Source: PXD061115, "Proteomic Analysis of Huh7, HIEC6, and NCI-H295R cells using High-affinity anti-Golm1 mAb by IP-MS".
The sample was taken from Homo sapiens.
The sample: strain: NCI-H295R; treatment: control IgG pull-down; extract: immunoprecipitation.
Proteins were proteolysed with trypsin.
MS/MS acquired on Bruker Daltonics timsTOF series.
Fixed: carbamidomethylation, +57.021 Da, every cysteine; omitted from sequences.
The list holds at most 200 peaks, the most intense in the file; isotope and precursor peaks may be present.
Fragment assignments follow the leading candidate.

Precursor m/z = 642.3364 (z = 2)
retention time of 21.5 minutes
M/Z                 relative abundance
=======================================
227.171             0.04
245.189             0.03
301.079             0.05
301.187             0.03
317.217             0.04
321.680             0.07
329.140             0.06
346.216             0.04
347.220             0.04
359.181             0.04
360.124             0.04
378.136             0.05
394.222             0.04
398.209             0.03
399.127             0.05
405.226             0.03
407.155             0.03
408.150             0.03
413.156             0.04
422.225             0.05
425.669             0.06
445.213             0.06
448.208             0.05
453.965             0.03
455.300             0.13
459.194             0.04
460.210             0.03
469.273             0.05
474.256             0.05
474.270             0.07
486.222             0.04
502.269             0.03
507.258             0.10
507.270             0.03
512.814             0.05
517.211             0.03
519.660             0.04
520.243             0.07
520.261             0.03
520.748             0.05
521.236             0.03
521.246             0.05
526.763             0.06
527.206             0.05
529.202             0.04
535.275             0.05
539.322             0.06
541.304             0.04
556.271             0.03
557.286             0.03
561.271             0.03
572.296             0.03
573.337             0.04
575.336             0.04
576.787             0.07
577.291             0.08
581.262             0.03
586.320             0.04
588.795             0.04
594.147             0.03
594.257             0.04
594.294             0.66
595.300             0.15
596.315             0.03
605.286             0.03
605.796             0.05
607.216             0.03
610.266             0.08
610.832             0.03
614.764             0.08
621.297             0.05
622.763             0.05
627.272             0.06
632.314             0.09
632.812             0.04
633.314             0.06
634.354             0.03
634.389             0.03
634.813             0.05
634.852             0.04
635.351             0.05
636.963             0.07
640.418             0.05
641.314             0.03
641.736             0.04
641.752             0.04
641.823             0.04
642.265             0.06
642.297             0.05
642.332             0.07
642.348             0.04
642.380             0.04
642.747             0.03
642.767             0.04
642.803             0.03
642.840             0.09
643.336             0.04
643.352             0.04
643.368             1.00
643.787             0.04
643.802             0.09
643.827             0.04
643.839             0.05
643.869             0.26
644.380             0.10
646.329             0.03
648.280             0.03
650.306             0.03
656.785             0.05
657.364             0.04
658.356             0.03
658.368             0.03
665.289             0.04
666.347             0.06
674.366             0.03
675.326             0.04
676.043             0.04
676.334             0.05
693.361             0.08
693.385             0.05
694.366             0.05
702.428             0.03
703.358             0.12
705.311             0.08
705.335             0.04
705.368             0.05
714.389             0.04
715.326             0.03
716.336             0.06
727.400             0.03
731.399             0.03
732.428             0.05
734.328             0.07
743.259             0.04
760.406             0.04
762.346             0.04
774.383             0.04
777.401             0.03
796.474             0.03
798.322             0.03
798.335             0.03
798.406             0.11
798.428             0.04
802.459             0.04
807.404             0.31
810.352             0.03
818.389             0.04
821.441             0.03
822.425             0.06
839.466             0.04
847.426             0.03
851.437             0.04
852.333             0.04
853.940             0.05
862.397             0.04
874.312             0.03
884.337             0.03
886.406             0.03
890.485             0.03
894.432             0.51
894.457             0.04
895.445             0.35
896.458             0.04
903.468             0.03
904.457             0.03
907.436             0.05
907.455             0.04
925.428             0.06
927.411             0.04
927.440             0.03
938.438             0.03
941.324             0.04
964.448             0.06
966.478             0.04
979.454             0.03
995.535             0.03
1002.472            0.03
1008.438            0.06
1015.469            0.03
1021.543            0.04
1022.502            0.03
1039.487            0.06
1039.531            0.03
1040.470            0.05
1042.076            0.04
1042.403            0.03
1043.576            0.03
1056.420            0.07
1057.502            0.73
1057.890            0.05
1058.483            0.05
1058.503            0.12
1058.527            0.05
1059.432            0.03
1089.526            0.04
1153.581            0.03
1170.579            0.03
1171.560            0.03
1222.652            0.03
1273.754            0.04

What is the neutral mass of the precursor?
Evaluating 2 × (m/z − 1.00728) gives 1282.658 Da.

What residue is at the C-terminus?
Arginine [R].

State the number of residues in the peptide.
The peptide has 11 residues.

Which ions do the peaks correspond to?
507.258 is y4; 594.294 is y5; 693.361 is y6; 807.404 is y7; 894.432 is y8; 1057.502 is y9; 1170.579 is y10; 227.171 is b2; 777.401 is b7; 676.334 is y6-NH3; 1039.487 is y9-H2O; 1040.470 is y9-NH3; 520.243 is y9-H2O(2+); 576.787 is y10-H2O(2+); 642.332 is prec(2+); 520.748 is y9-H2O(2+) iso1; 521.246 is y9-H2O(2+) iso2; 577.291 is y10-H2O(2+) iso1; 595.300 is y5 iso1; 694.366 is y6 iso1; 1058.503 is y9 iso1

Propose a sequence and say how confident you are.
LLYSNVSNFAR
Conf.: almost certain, 99%
Runners-up: none in contention